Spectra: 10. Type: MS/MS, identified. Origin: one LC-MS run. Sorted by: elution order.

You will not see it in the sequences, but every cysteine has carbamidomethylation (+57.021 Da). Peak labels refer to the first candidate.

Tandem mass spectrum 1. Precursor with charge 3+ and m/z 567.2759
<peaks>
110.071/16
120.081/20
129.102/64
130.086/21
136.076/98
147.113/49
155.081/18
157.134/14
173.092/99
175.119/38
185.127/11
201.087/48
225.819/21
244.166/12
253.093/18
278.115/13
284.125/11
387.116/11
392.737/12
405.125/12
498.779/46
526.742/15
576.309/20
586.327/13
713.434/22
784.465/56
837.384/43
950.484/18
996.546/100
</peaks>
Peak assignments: y1 +K at 147.113 | y6 at 713.434 | y7 +A at 784.465 | y7++ at 392.737 | y9 +PD at 996.546 | y9++ at 498.779 | b2 +AE at 201.087 | y1-H2O at 129.102 | y1-NH3 at 130.086 | a2 at 173.092 | int(PDA) at 284.125 | int(SDDS) at 405.125
Sequences that fit:
1. AESDDSVPDAPIRAEK | 90%

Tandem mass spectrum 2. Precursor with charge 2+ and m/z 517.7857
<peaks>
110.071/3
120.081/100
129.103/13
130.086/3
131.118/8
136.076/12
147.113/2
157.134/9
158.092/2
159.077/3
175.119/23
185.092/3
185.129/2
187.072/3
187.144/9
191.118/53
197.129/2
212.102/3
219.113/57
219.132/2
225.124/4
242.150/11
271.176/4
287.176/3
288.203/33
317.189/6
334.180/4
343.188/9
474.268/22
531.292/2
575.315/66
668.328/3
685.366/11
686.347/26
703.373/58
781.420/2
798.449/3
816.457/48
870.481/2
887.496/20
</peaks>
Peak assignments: y1 +R at 175.119 | y2 +L at 288.203 | y4 +GE at 474.268 | y5 +T at 575.315 | y6 +Q at 703.373 | y7 +L at 816.457 | y8 +A at 887.496 | b2 +FA at 219.113 | y1-NH3 at 158.092 | y2-NH3 at 271.176 | y6-H2O at 685.366 | y6-NH3 at 686.347 | y6-H2O++ at 343.188 | y7-H2O at 798.449 | a2 at 191.118 | int(AL-CO) at 157.134 | int(TG) at 159.077 | int(AL) at 185.129 | int(GE) at 187.072 | int(LQ) at 242.150 | imm(F) at 120.081
Sequences that fit:
1. FALQTGELR | 99%

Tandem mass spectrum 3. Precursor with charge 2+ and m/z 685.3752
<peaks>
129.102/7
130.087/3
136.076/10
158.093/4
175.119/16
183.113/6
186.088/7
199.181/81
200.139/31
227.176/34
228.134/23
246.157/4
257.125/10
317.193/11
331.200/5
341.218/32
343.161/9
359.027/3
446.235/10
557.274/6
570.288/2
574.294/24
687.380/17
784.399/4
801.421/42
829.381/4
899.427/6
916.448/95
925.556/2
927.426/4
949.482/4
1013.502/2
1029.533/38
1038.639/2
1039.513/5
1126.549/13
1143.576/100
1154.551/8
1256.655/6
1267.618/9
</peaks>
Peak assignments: y1 +R at 175.119 | y2 +A at 246.157 | y3 +A at 317.193 | y4 +E at 446.235 | y5 +Q at 574.294 | y6 +I at 687.380 | y7 +N at 801.421 | y8 +D at 916.448 | y9 +I at 1029.533 | y10 +N at 1143.576 | y11 +I at 1256.655 | b2 +II at 227.176 | b3 +N at 341.218 | y1-NH3 at 158.093 | y7-NH3 at 784.399 | y8-NH3 at 899.427 | y10-NH3 at 1126.549 | a2 at 199.181 | int(IN-CO) at 200.139 | int(IN) at 228.134 | int(NID) at 343.161
Sequences that fit:
1. IINIDNIQEAAR | 99%

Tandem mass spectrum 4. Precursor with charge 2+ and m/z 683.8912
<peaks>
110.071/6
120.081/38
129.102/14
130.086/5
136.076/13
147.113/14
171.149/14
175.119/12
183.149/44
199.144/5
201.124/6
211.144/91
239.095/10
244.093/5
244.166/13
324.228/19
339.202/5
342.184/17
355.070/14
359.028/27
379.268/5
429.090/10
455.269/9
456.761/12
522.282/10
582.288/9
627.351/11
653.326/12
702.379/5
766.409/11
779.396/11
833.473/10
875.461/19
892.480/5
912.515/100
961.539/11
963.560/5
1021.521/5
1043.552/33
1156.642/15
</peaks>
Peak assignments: y1 +K at 147.113 | y6 at 702.379 | y8 +PL at 912.515 | y8++ at 456.761 | y9 +M at 1043.552 | y9++ at 522.282 | y10 +L at 1156.642 | y11++ +P at 627.351 | b2 +IP at 211.144 | b3 +L at 324.228 | b4 +M at 455.269 | y1-H2O at 129.102 | y1-NH3 at 130.086 | a2 at 183.149 | int(NE) at 244.093 | int(PLQ) at 339.202 | int(PLM) at 342.184 | int(PLQNE) at 582.288 | int(PLQNEA) at 653.326
Sequences that fit:
1. IPLMPLQNEAIK | 99%

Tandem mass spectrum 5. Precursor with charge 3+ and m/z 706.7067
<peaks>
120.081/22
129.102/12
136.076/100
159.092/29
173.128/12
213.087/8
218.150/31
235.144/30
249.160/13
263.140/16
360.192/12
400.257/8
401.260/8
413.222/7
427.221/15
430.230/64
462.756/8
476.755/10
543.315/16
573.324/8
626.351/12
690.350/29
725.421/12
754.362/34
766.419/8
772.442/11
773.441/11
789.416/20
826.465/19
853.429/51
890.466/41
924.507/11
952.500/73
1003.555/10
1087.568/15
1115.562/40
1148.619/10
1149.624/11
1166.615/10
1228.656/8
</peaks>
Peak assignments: y2 +AK at 218.150 | y4 +PD at 430.230 | y5 +L at 543.315 | y6 +M(ox) at 690.350 | y7 +V at 789.416 | y8 +T at 890.466 | y9 +L at 1003.555 | y10 +Y at 1166.615 | b6 at 754.362 | b7 +V at 853.429 | b7++ at 427.221 | b8 +V at 952.500 | b8++ at 476.755 | b9 +Y at 1115.562 | b10 +L at 1228.656 | y1-H2O at 129.102 | y6-CH4SO at 626.351 | y7-CH4SO at 725.421 | y8-CH4SO at 826.465 | a8 at 924.507 | a9 at 1087.568 | int(PD) at 213.087 | int(VY-CO) at 235.144 | int(VY) at 263.140 | int(VM(ox)L) at 360.192 | imm(Y) at 136.076 | imm(W) at 159.092
Sequences that fit:
1. WAQRPDVVYLTVM(ox)LPDAK | 99%

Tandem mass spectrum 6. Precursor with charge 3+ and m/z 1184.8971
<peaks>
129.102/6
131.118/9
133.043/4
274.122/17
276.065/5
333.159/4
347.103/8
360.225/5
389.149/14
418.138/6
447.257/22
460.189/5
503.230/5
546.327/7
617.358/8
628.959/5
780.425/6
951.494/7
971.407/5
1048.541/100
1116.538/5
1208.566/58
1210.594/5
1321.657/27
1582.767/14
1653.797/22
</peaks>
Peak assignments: y4 at 360.225 | y5 +S at 447.257 | y6 +V at 546.327 | y7 +A at 617.358 | y8 +Y at 780.425 | y10 +GN at 951.494 | y11 +P at 1048.541 | y12 +C at 1208.566 | y13 +L at 1321.657 | y15 +NF at 1582.767 | y16 +A at 1653.797 | b2 +LC at 274.122 | b3 +D at 389.149 | b4 +A at 460.189 | y1-H2O at 129.102 | int(CD) at 276.065 | int(CDA) at 347.103 | int(CDAA) at 418.138 | imm(C(cam)) at 133.043
Sequences that fit:
1. LCDAANEEVDEANKVQIANFLCPGNYAVSGGVK | 90%

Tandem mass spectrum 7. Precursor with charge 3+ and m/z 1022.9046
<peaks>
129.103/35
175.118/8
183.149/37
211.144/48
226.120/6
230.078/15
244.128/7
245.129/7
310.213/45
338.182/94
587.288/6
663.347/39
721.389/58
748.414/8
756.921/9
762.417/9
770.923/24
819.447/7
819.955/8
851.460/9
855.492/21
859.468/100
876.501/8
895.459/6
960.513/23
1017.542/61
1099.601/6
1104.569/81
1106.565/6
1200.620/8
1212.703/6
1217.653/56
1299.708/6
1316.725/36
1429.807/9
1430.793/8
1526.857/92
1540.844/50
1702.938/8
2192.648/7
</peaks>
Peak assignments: y1 +R at 175.118 | y2 +Y at 338.182 | y5 +PLD at 663.347 | y6 +V at 762.417 | y7 +P at 859.468 | y8 +T at 960.513 | y9 +G at 1017.542 | y10 +S at 1104.569 | y11 +L at 1217.653 | y12 +V at 1316.725 | y13 +I at 1429.807 | y14 +P at 1526.857 | b7 at 855.492 | b9 +PF at 1099.601 | b10 +I at 1212.703 | b12++ +ND at 721.389 | b13 +V at 1540.844 | b13++ at 770.923 | b14++ +P at 819.447 | y11-NH3 at 1200.620 | y12-NH3 at 1299.708 | int(PI-CO) at 183.149 | int(PI) at 211.144 | int(ND) at 230.078 | int(PF) at 245.129 | int(VPI) at 310.213 | b14++ isotope at 819.955
Sequences that fit:
1. KIIEKENPFINDVPIVLSGTPVPLDYR | 99%

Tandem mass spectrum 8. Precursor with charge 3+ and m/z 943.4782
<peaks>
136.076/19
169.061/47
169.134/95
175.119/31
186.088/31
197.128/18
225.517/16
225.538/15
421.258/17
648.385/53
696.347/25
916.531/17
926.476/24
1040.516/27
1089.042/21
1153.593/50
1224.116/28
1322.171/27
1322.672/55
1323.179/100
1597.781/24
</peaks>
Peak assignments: y1 +R at 175.119 | y3 +FV at 421.258 | y5 +QV at 648.385 | y7 +YD at 926.476 | y8 +N at 1040.516 | y9 +L at 1153.593 | y13 at 1597.781 | y22++ at 1224.116 | y24++ +PV at 1322.171 | b2 +GQ at 186.088 | b2-NH3 at 169.061 | int(PV-CO) at 169.134 | int(PV) at 197.128 | imm(Y) at 136.076 | y24++ isotope at 1322.672 | y24++ 2nd isotope at 1323.179
Sequences that fit:
1. GQPVGTIAAIDHASEEVLNYDQVFVR | 90%

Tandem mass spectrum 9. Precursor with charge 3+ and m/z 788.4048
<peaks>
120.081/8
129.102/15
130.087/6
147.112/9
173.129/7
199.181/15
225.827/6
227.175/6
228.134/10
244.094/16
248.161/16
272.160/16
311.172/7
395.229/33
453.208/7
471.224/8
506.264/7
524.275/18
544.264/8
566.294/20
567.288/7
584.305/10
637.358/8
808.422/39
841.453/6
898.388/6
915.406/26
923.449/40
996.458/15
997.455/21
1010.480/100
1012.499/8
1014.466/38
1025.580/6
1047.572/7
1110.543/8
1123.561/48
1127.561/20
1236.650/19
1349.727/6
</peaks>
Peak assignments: y1 +K at 147.112 | y2 +T at 248.161 | y3 +F at 395.229 | y4 +E at 524.275 | y5 +L at 637.358 | y7 +GN at 808.422 | y8 +D at 923.449 | y9 +S at 1010.480 | y10 +L at 1123.561 | y11 +L at 1236.650 | y12 +L at 1349.727 | b2 +EN at 244.094 | b4 +LN at 471.224 | b5 +I at 584.305 | b8 +SDE at 915.406 | b10 +VL at 1127.561 | y1-H2O at 129.102 | y1-NH3 at 130.087 | y4-H2O at 506.264 | b4-H2O at 453.208 | b5-H2O at 566.294 | b8-NH3 at 898.388 | b9-H2O at 996.458 | b9-NH3 at 997.455 | b10-NH3 at 1110.543 | int(LL-CO) at 199.181 | int(LL) at 227.175 | int(NL) at 228.134 | imm(F) at 120.081
Sequences that fit:
1. ENLNISDEVLLLSDGNLEFTK | 99%

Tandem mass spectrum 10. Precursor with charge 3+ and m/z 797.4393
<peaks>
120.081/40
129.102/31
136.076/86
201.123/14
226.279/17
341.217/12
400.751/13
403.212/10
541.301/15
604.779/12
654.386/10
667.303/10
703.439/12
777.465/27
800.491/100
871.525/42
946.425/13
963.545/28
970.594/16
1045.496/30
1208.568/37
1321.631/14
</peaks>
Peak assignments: y7 at 703.439 | y8 +P at 800.491 | y8++ at 400.751 | y9 +A at 871.525 | y10 +V at 970.594 | b9 at 946.425 | b10 +V at 1045.496 | b11 +Y at 1208.568 | b12 +I at 1321.631 | y1-H2O at 129.102 | b7-H2O at 667.303 | a2 at 201.123 | int(PSGSIV) at 541.301 | imm(F) at 120.081 | imm(Y) at 136.076
Sequences that fit:
1. EVGDGNLNFVYIVVAPSGSIVIK | 90%

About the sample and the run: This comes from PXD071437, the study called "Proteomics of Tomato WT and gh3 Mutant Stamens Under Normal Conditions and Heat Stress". The material is from Solanum lycopersicum. Conditions of this sample: strain: Micro-Tom; material: stamens from 10 mm floral buds. Protein cleavage by trypsin. The measurements were made on Q Exactive.